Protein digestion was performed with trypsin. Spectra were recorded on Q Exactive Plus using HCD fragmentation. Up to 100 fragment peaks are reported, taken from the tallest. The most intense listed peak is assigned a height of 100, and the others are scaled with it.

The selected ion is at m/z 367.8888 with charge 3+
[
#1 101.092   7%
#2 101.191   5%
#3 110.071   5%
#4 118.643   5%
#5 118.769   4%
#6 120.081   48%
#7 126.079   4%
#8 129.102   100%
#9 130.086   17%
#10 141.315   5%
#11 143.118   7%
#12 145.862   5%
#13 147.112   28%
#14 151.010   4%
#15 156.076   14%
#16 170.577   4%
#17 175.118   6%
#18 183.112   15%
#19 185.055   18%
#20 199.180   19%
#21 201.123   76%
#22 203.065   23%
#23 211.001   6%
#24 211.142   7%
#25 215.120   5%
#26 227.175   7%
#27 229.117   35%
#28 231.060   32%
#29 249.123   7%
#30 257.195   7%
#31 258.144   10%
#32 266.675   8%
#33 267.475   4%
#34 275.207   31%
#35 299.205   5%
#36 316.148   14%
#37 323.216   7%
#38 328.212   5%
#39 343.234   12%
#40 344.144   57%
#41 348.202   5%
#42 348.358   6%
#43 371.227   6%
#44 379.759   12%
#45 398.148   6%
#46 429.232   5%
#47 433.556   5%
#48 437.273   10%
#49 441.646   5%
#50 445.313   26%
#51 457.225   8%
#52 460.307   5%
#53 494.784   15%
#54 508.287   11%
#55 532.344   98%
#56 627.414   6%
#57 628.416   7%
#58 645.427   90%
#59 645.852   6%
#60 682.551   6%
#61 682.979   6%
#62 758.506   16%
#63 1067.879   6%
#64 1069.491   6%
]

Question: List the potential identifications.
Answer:
#1 IDDILSGLKK, probability 0.99

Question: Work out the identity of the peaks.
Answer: {"y(1)": 147.112, "y(2)": 275.207, "y(4)": 445.313, "y(5)": 532.344, "y(5)^2+": 266.675, "y(6)": 645.427, "y(6)^2+": 323.216, "y(7)": 758.506, "y(7)^2+": 379.759, "y(8)^2+": 437.273, "y(9)^2+": 494.784, "b(2)": 229.117, "b(3)": 344.144, "b(4)": 457.225, "y(1)-18": 129.102, "y(1)-17": 130.086, "y(2)-18": 257.195, "y(6)-18": 627.414, "a(2)": 201.123, "a(3)": 316.148, "a(4)": 429.232, "IL-28 internal": 199.180, "DD-28 internal": 203.065, "IL internal": 227.175, "DD internal": 231.060, "LSG internal": 258.144, "GLK internal": 299.205, "ILSG internal": 371.227}

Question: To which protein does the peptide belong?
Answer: T-complex protein 1 subunit gamma (Mp_7g14360, A0AAF6BZI4), residues 519 to 528 (other genes whose proteins hold it: 1).

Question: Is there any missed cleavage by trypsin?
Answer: 1 skipped, after K9.

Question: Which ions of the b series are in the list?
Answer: b2, b3 and b4.